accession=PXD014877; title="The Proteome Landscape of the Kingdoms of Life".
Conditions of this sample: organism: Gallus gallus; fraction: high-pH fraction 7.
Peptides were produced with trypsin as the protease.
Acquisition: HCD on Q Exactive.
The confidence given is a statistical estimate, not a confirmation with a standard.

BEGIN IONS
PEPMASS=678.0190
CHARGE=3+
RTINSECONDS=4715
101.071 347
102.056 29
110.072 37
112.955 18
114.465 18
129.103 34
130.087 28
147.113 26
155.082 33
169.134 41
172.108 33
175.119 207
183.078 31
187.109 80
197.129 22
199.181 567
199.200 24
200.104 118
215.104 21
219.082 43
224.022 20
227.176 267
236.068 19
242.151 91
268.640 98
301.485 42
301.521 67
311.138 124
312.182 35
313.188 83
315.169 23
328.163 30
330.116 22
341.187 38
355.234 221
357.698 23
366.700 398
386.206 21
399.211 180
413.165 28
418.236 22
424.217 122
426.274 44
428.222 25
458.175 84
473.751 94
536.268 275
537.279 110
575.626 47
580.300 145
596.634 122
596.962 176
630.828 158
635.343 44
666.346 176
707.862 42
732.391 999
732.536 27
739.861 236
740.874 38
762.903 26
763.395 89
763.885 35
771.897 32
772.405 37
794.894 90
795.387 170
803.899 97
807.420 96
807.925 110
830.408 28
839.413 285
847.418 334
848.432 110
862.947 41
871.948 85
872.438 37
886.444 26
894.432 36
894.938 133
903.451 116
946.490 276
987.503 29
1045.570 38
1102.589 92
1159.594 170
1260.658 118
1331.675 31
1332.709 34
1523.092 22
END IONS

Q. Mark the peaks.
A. 101.07 -> Q immonium, 110.07 -> H immonium, 169.13 -> int. PV-CO, 172.11 -> int. QA-CO, 175.12 -> y1, 187.11 -> int. VD-CO, 197.13 -> int. PV, 199.18 -> a2, 200.10 -> int. QA, 215.10 -> int. VD, 219.08 -> int. M(ox)A, 227.18 -> b2, 242.15 -> int. LQ, 268.64 -> y4++, 312.18 -> y2, 313.19 -> int. LQA, 315.17 -> int. TGGV, 328.16 -> int. QAQ, 355.23 -> b3, 357.70 -> y6-H2O++, 366.70 -> y6++, 399.21 -> y3, 424.22 -> y7++, 426.27 -> b4, 473.75 -> y8++, 536.27 -> y4, 580.30 -> y11++, 630.83 -> y12++, 635.34 -> y5, 666.35 -> y13++, 707.86 -> y14-CH4SO++, 732.39 -> y6, 739.86 -> y14++, 771.90 -> y15-CH4SO++, 772.41 -> b7, 794.89 -> y15-H2O++, 795.39 -> y15-NH3++, 803.90 -> y15++, 830.41 -> y16-H2O++, 839.41 -> y16++, 847.42 -> y7, 894.43 -> y17-H2O++, 894.94 -> y17-NH3++, 903.45 -> y17++, 946.49 -> y8, 987.50 -> b10, 1045.57 -> y9, 1102.59 -> y10, 1159.59 -> y11, 1260.66 -> y12, 1331.68 -> y13

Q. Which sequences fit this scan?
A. LLQAQM(ox)ATGGVVDPVHSHR 99%

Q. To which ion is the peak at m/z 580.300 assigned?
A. The ion y11++ accounts for m/z 580.300: the last 11 residues (GGVVDPVHSHR), charge 2+.

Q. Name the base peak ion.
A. m/z 732.391 is labelled y6, which refers to the last 6 residues (PVHSHR), charge 1+.